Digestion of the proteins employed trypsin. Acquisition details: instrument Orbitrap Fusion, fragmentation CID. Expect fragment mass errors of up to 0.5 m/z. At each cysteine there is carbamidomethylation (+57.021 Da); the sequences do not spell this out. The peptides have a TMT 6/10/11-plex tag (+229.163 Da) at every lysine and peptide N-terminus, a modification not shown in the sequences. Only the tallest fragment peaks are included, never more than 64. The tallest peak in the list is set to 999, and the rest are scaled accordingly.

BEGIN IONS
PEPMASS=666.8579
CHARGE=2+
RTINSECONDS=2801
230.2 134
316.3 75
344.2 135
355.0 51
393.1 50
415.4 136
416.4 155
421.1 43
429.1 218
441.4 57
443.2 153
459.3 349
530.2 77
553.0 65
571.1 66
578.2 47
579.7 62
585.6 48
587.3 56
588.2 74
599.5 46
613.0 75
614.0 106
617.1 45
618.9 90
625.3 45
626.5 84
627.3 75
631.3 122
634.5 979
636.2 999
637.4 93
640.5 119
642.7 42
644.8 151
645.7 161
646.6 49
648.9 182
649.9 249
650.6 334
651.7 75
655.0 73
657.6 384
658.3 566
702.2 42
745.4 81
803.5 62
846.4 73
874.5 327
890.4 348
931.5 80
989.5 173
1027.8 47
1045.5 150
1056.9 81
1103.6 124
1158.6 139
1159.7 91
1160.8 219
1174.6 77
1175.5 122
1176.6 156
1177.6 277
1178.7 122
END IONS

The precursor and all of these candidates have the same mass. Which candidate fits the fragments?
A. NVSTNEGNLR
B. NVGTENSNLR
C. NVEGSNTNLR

It is A, NVSTNEGNLR. Tally of matched b and y ions: 15 for A, 7 for B and 8 for C.

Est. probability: 99%
Peak assignments: 658.3 -> parent-H2O++; 459.3 -> y4; 890.4 -> y8; 874.5 -> b6; 989.5 -> y9; 443.2 -> b2; 1045.5 -> b8; 1158.6 -> b9; 344.2 -> b1; 631.3 -> b4; 1159.7 -> b9 M+1; 745.4 -> b5; 931.5 -> b7; 530.2 -> b3; 316.3 -> a1; 588.2 -> y5; 846.4 -> a6; 803.5 -> y7; 702.2 -> y6